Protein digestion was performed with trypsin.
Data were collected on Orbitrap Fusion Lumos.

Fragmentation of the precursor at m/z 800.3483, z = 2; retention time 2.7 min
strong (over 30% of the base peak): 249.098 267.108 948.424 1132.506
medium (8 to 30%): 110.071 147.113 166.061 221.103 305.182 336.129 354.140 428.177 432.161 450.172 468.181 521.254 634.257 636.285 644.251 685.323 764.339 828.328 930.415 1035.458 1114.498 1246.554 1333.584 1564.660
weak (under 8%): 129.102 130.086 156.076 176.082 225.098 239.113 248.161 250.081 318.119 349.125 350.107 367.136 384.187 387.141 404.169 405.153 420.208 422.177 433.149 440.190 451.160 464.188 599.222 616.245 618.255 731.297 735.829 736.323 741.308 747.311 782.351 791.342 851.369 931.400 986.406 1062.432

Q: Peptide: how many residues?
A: 15 residues in total.

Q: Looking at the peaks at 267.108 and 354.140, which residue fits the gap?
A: Difference 87.032, in line with serine (S) (residue mass 87.032).

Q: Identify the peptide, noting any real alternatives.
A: EHSNPSPSQDTDGTK - 0.99

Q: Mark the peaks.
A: 1132.51 y11, 267.11 b2, 948.42 y9, 249.10 b2-H2O, 336.13 b3-H2O, 1333.58 y13, 354.14 b3, 450.17 b4-H2O, 1035.46 y10, 521.25 y5, 305.18 y3, 1246.55 y12, 1114.50 y11-H2O, 468.18 b4, 644.25 internal PSQDTD, 636.29 y6, 930.42 y9-H2O, 110.07 imm(H), 147.11 y1, 634.26 b6-H2O, 764.34 y7, 428.18 internal PSQD, 239.11 a2, 129.10 y1-H2O, 420.21 y4, 791.34 parent-H2O++, 851.37 y8, 225.10 internal HS, 440.19 a4, 248.16 y2, 735.83 y14++, 451.16 b4-NH3, 931.40 y9-NH3, 747.31 y7-NH3, 130.09 y1-NH3

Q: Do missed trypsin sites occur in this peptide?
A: No, none.

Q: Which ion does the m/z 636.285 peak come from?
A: The peak at m/z 636.285 comes from y6, that is, the last 6 residues (DTDGTK), charge 1+.